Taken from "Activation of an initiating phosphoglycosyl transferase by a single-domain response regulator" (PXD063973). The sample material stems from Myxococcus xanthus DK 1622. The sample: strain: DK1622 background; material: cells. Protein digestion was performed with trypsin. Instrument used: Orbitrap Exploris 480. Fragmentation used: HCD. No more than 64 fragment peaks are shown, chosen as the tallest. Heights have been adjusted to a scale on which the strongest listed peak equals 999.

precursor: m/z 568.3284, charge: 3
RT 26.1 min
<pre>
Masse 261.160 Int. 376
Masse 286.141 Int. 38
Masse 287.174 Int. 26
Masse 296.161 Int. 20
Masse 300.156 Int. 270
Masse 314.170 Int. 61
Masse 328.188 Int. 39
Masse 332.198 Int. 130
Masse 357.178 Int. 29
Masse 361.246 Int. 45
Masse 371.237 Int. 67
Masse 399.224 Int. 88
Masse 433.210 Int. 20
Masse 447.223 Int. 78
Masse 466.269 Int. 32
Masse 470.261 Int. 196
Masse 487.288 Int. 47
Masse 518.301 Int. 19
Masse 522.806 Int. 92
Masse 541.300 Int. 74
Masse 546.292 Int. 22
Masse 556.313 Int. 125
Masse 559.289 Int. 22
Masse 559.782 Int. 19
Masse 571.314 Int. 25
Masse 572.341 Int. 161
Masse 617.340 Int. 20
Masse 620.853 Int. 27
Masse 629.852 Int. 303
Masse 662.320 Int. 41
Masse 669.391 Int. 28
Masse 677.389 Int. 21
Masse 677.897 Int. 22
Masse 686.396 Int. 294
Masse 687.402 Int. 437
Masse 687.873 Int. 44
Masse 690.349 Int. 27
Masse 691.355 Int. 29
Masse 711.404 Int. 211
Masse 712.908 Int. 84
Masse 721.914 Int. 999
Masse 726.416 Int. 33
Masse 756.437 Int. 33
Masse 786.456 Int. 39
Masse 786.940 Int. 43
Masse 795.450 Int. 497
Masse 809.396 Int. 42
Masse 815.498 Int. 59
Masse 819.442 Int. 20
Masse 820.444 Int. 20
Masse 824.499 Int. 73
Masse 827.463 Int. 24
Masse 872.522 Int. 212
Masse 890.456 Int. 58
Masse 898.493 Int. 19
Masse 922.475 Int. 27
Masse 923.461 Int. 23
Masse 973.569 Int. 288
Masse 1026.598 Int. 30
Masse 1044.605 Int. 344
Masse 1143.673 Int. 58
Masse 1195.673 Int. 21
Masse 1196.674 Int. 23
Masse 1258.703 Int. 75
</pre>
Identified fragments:
361.25 y3+
687.40 y6+
815.50 y7+
872.52 y8+
973.57 y9+
487.29 y9++
1044.61 y10+
522.81 y10++
1143.67 y11+
572.34 y11++
1258.70 y12+
629.85 y12++
686.40 y13++
721.91 y14++
795.45 y15++
261.16 b2+
332.20 b3+
669.39 y6-H2O+
1026.60 y10-H2O+
620.85 y12-H2O++
677.39 y13-H2O++
712.91 y14-H2O++
786.94 y15-NH3++
1196.67 b12-H2O+
286.14 internal-DVA
287.17 internal-TGK
300.16 internal-ALD
328.19 internal-LDV
399.22 internal-ALDV
447.22 internal-FALD
541.30 internal-PTQLT
677.90 y13-H2O++ 13C
Peptide candidates:
1. IFALDVATGKPTQLTK (prob. 0.99)
Explained intensity: 78% | Backbone bonds with an ion: 11 of 15 | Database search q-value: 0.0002 | Protein match: Peptidase, S9C (Acylaminoacyl-peptidase) subfamily (MXAN_6601, Q1CY03) | Organism: Myxococcus xanthus | Measured neutral mass: 1701.963 Da | Order taken from the database: P11-Q13, L14-K16